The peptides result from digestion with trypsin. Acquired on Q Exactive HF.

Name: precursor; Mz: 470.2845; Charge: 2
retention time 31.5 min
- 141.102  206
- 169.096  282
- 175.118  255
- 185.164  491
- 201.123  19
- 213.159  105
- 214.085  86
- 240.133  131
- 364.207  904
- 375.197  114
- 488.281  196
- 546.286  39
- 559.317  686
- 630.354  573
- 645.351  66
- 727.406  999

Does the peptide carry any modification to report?
Yes: deamidation on Q8.

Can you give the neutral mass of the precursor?
938.554 Da. Working: subtract the proton mass 1.00728 from the m/z, then multiply by 2.

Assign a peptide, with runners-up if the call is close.
#1 VLPAAIAQ(+0.98)R | 98%

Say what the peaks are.
141.10 (int. PA-CO) | 169.10 (int. PA) | 175.12 (y1) | 185.16 (a2) | 213.16 (b2) | 240.13 (int. PAA) | 364.21 (y7++) | 375.20 (y3) | 488.28 (y4) | 559.32 (y5) | 630.35 (y6) | 727.41 (y7)

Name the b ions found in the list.
b2.

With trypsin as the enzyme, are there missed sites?
No site was missed.

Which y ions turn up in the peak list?
y1, y3, y4, y5, y6 and y7.